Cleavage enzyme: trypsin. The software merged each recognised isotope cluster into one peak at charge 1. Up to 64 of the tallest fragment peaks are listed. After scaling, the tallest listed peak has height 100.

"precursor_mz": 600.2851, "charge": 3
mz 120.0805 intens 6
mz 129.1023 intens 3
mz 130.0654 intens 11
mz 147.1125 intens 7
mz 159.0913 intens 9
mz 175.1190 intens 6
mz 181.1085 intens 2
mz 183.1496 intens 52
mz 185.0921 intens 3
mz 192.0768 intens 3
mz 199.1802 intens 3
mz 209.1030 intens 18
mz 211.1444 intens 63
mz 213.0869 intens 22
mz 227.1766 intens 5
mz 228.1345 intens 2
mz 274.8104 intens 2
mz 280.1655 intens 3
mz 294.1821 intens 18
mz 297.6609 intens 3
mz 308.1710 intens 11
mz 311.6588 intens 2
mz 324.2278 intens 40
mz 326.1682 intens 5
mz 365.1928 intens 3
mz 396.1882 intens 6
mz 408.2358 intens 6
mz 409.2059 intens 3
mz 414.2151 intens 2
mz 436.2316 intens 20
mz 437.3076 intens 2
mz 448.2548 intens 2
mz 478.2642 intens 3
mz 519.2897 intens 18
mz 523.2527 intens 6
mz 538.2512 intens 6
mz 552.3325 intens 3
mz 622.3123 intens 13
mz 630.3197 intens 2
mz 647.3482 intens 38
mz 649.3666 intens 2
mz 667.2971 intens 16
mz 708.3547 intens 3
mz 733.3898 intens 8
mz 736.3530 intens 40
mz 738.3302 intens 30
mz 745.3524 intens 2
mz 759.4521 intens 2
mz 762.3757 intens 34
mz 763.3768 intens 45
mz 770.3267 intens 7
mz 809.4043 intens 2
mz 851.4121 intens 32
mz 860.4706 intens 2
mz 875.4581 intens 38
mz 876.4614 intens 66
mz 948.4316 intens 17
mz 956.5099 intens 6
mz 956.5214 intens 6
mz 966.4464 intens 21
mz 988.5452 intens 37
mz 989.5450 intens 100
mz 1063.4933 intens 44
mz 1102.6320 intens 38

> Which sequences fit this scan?
AHVGAWNPDLAEEDFK [secure, 99%]

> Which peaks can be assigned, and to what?
mz,ion
147.1125,y1
294.1821,y2
409.2059,y3
538.2512,y4
667.2971,y5
738.3302,y6
851.4121,y7
966.4464,y8
1063.4933,y9
209.1030,b2
308.1710,b3
365.1928,b4
436.2316,b5
622.3123,b6
311.6588,b6^2
736.3530,b7
948.4316,b9
129.1023,y1-H2O
523.2527,y9-H2O^2
181.1085,a2
408.2358,a5
708.3547,a7
228.1345,int VGA
326.1682,int PDL
414.2151,int VGAW
120.0805,imm F
159.0913,imm W